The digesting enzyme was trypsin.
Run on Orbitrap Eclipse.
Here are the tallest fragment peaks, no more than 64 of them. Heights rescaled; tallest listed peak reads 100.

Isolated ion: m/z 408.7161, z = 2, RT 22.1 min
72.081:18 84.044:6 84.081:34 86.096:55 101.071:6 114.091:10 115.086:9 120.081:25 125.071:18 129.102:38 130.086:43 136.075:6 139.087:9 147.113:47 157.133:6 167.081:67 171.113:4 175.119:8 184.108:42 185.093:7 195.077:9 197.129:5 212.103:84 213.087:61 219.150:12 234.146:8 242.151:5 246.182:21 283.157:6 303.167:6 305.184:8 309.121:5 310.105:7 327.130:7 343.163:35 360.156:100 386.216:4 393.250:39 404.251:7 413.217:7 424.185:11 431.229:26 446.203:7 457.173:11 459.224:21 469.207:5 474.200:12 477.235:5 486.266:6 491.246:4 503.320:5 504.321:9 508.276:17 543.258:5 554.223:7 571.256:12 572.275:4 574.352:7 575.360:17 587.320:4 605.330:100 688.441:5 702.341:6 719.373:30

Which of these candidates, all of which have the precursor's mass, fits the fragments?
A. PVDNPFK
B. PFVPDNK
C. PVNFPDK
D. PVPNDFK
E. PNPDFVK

E, peptide PNPDFVK.

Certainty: 0.99
Peaks accounted for: 72.081 (V immonium); 84.081 (K-NH3 immonium); 120.081 (F immonium); 129.102 (y1-H2O); 130.086 (y1-NH3); 147.113 (y1); 184.108 (a2); 185.093 (PD-CO internal); 195.077 (b2-NH3); 212.103 (b2); 213.087 (PD internal); 246.182 (y2); 303.167 (y5(2+)); 327.130 (NPD internal); 360.156 (PDF internal); 393.250 (y3); 424.185 (b4); 459.224 (PDFV internal); 474.200 (NPDF internal); 491.246 (y4-NH3); 508.276 (y4); 543.258 (a5); 554.223 (b5-NH3); 571.256 (b5); 587.320 (y5-H2O); 605.330 (y5); 702.341 (y6-NH3); 719.373 (y6)